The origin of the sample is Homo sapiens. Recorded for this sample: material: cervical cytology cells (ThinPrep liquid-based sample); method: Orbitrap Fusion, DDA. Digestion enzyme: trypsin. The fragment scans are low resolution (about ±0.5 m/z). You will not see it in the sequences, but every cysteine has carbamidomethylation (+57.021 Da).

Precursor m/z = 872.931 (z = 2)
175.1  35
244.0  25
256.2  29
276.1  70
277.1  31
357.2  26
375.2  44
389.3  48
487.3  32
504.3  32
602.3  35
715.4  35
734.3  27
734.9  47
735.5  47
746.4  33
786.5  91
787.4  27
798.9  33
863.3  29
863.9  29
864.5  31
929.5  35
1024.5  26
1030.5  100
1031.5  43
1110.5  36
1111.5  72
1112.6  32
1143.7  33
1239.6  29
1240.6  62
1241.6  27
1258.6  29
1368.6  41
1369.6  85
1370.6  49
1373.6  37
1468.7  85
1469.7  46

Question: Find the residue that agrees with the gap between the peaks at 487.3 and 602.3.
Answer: For a gap of 115.0, the match is aspartate (D), with residue mass 115.0.

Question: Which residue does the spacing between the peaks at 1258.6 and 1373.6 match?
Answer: The two peaks differ by 115.0; this matches aspartate (D), residue mass 115.0.

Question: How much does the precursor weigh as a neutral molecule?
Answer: It comes to 1743.847 Da, via (m/z − 1.00728) × 2.

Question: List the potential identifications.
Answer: AGDKDDITE[Methyl]PAVCALR - 90%

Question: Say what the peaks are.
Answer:
175.1  y(1)
244.0  b(3)
487.3  b(5)
602.3  b(6)
715.4  b(7)
786.5  y(7)
787.4  y(7) M+1
863.9  prec-H2O++
929.5  y(8)
1030.5  y(9)
1031.5  y(9) M+1
1110.5  b(11)-NH3
1143.7  y(10)
1258.6  y(11)
1368.6  b(13)-H2O
1369.6  b(13)-NH3
1370.6  b(13)-NH3 M+1
1373.6  y(12)

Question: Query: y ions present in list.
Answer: y1, y7, y8, y9, y10, y11 and y12.

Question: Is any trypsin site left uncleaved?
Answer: The sequence shows 1: after K4.

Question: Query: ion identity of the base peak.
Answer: The peak at m/z 1030.5 is the ion y(9), which here means the last 9 residues (TEPAVCALR), charge 1+.